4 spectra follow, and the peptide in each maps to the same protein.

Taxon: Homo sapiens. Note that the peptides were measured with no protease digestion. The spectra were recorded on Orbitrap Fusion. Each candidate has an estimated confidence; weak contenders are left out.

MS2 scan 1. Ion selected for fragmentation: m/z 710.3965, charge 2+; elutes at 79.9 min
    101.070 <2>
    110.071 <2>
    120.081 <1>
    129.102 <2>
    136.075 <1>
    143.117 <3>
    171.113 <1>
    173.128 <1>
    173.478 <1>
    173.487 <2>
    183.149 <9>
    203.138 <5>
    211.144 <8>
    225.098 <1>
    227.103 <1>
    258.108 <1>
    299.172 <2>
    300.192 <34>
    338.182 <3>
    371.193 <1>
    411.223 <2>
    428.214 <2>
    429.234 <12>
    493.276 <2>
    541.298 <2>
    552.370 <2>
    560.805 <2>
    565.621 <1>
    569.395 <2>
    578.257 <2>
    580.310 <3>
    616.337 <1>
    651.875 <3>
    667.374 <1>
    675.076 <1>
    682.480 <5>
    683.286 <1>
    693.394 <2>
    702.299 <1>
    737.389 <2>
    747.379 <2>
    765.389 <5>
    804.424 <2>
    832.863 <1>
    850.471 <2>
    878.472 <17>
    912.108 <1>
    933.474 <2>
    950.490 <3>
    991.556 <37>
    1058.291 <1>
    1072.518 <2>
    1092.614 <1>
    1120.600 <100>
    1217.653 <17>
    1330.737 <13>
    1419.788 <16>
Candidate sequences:
  AVQEISHLIEPLA: almost certain
Peak identities: 101.070 is Q immonium | 110.071 is H immonium | 143.117 is a2 | 171.113 is b2 | 183.149 is int(PL-CO) | 203.138 is y2 | 211.144 is int(PL) | 225.098 is int(SH) | 227.103 is int(EP) | 258.108 is int(QE) | 299.172 is b3 | 300.192 is y3 | 338.182 is int(ISH) | 371.193 is int(QEI) | 411.223 is y4-H2O | 428.214 is b4 | 429.234 is y4 | 493.276 is int(HLIE) | 541.298 is b5 | 560.805 is b10^2 | 616.337 is y11-H2O^2 | 737.389 is a7 | 747.379 is b7-H2O | 765.389 is b7 | 878.472 is b8 | 991.556 is b9 | 1120.600 is b10 | 1217.653 is b11 | 1330.737 is b12 | 1419.788 is precursor

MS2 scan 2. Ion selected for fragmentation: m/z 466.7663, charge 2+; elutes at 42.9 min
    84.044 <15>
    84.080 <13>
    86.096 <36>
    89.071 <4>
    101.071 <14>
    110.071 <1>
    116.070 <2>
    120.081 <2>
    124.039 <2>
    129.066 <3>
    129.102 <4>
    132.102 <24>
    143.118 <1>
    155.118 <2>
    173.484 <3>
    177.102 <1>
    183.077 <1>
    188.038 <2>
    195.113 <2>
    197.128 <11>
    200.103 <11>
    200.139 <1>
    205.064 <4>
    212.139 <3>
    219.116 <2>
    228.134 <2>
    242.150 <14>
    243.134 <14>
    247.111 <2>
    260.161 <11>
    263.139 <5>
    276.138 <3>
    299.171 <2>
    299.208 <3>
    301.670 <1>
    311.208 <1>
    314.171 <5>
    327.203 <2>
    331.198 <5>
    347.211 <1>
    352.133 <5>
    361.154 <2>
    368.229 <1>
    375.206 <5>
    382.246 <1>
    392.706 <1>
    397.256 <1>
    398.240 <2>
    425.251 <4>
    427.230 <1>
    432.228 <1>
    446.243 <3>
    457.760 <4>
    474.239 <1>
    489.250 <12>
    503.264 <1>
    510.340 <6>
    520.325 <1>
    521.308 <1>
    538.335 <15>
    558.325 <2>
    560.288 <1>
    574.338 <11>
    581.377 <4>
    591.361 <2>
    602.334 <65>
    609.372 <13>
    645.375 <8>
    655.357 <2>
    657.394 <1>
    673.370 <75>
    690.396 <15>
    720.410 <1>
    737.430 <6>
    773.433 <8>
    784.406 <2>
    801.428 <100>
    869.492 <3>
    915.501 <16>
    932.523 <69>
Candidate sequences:
  KM(ox)VGGIAQI: almost certain
Peak identities: 84.044 is Q-NH3 immonium | 84.080 is K-NH3 immonium | 86.096 is L/I immonium | 101.071 is Q immonium | 132.102 is y1 | 200.103 is int(AQ) | 212.139 is b2-CH4SO | 219.116 is int(M(ox)V-CO) | 228.134 is int(GGI) | 242.150 is y2-H2O | 243.134 is y2-NH3 | 247.111 is int(M(ox)V) | 260.161 is y2 | 276.138 is b2 | 299.171 is int(GGIA) | 301.670 is b6^2 | 311.208 is b3-CH4SO | 314.171 is y3-NH3 | 327.203 is int(VGGI) | 331.198 is y3 | 347.211 is a3 | 361.154 is int(M(ox)VGG) | 368.229 is b4-CH4SO | 375.206 is b3 | 392.706 is b8-NH3^2 | 425.251 is b5-CH4SO | 432.228 is b4 | 457.760 is precursor-H2O^2 | 489.250 is b5 | 538.335 is b6-CH4SO | 558.325 is y6 | 574.338 is a6 | 602.334 is b6 | 609.372 is b7-CH4SO | 645.375 is a7 | 655.357 is b7-H2O | 657.394 is y7 | 673.370 is b7 | 737.430 is b8-CH4SO | 773.433 is a8 | 784.406 is b8-NH3 | 801.428 is b8 | 932.523 is precursor

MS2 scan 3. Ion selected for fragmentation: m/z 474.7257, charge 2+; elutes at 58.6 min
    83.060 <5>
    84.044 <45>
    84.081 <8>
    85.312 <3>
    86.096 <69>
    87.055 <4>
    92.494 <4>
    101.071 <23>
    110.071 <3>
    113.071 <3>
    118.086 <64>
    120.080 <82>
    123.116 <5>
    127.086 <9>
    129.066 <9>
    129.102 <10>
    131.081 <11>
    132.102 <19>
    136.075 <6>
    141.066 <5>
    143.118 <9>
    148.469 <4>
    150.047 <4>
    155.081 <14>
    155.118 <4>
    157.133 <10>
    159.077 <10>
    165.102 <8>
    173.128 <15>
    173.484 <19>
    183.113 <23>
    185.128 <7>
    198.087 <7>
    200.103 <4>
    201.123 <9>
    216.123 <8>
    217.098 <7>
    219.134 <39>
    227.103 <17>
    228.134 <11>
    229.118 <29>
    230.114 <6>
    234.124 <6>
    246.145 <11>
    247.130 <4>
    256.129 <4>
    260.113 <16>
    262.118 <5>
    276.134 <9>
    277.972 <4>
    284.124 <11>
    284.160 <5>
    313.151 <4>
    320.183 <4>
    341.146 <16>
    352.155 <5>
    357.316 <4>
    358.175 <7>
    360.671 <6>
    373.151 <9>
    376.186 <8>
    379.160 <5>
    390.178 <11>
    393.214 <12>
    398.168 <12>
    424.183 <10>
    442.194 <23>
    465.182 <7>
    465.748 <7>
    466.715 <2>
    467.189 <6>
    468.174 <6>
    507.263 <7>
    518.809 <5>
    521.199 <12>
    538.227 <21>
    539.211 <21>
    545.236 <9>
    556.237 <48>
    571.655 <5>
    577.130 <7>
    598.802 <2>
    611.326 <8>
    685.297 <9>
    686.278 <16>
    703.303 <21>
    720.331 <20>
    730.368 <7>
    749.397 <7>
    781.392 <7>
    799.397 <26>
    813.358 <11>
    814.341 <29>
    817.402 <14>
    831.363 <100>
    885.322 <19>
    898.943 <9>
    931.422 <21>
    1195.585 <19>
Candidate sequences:
  ASGPENFQV: almost certain
Peak identities: 84.044 is E-H2O immonium | 87.055 is N immonium | 101.071 is Q immonium | 118.086 is y1 | 120.080 is F immonium | 127.086 is int(GP-CO) | 131.081 is a2 | 141.066 is b2-H2O | 155.081 is int(GP) | 159.077 is b2 | 198.087 is b3-H2O | 227.103 is int(PE) | 228.134 is y2-H2O | 229.118 is y2-NH3 | 234.124 is int(NF-CO) | 246.145 is y2 | 262.118 is int(NF) | 276.134 is int(FQ) | 284.124 is int(GPE) | 313.151 is b4 | 341.146 is int(PEN) | 376.186 is y3-NH3 | 390.178 is int(NFQ) | 393.214 is y3 | 398.168 is int(GPEN) | 424.183 is b5-H2O | 442.194 is b5 | 538.227 is b6-H2O | 539.211 is b6-NH3 | 556.237 is b6 | 685.297 is b7-H2O | 686.278 is b7-NH3 | 703.303 is b7 | 813.358 is b8-H2O | 814.341 is b8-NH3 | 831.363 is b8

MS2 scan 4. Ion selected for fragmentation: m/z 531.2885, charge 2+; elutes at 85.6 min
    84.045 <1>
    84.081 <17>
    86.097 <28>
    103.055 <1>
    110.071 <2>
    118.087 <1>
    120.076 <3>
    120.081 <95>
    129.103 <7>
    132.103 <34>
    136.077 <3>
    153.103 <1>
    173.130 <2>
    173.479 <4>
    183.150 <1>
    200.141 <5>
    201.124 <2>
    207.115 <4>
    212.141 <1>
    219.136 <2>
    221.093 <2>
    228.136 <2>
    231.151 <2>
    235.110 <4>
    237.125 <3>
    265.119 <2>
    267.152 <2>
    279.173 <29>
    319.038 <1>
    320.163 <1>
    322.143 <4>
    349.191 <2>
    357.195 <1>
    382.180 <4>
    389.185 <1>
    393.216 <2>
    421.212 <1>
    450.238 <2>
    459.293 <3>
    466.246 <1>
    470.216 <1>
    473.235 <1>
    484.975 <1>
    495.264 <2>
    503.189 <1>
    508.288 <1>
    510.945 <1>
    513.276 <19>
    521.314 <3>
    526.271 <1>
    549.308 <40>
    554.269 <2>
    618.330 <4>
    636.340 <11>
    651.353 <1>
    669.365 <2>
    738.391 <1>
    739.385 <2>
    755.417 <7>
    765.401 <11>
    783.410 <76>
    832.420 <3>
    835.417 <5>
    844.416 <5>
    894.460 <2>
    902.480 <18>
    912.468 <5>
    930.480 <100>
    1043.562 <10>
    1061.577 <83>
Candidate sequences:
  KTYGVSFFL: almost certain
Peak identities: 84.081 is K-NH3 immonium | 86.097 is L/I immonium | 120.081 is F immonium | 132.103 is y1 | 136.077 is Y immonium | 207.115 is int(SF-CO) | 212.141 is b2-H2O | 221.093 is int(YG) | 235.110 is int(SF) | 237.125 is int(TY-CO) | 265.119 is int(TY) | 279.173 is y2 | 320.163 is int(YGV) | 322.143 is int(TYG) | 382.180 is int(SFF) | 393.216 is b3 | 421.212 is int(TYGV) | 450.238 is b4 | 495.264 is y4-H2O | 513.276 is y4 | 521.314 is a5 | 549.308 is b5 | 618.330 is b6-H2O | 636.340 is b6 | 651.353 is y6-H2O | 669.365 is y6 | 755.417 is a7 | 765.401 is b7-H2O | 783.410 is b7 | 902.480 is a8 | 912.468 is b8-H2O | 930.480 is b8 | 1061.577 is precursor

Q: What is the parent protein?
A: Talin-1 (TLN1, Q9Y490).